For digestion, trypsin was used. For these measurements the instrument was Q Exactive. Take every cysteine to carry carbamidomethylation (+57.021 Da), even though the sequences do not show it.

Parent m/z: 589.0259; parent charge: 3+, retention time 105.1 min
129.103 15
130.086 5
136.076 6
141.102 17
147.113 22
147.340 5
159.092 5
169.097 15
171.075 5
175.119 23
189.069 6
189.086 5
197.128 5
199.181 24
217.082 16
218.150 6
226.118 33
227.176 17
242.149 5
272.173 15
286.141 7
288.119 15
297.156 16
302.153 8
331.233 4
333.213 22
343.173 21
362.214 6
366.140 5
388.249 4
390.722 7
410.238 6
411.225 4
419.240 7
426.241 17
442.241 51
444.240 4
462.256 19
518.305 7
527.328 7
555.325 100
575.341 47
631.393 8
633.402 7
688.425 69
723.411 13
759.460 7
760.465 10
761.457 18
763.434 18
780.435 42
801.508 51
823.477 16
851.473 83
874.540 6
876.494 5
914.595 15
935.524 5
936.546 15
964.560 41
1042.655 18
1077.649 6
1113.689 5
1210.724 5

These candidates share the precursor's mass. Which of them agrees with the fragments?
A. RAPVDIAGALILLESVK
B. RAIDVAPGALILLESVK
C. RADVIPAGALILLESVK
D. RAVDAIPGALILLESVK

C, RADVIPAGALILLESVK. The b and y ion matches total 17 for A, 18 for B, 20 for C and 17 for D.

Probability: 0.99
Fragment ions: 555.33 b5; 851.47 b9; 688.43 y6; 442.24 b4; 801.51 y7; 575.34 y5; 780.44 b8; 964.56 b10; 226.12 internal PAG; 199.18 internal LI-CO; 147.11 y1; 333.21 y3; 343.17 b3; 462.26 y4; 1042.66 y10; 426.24 b9++; 227.18 internal LI; 141.10 internal PA-CO; 823.48 a9; 297.16 internal PAGA; 217.08 internal ES; 169.10 internal PA; 914.60 y8; 129.10 y1-H2O; 723.41 b7; 760.47 y15-H2O++; 527.33 a5; 390.72 b8++; 286.14 internal ADV; 410.24 internal PAGAL; 362.21 b7++; 1077.65 b11; 1113.69 y11; 189.09 internal ES-CO; 242.15 internal GAL; 130.09 y1-NH3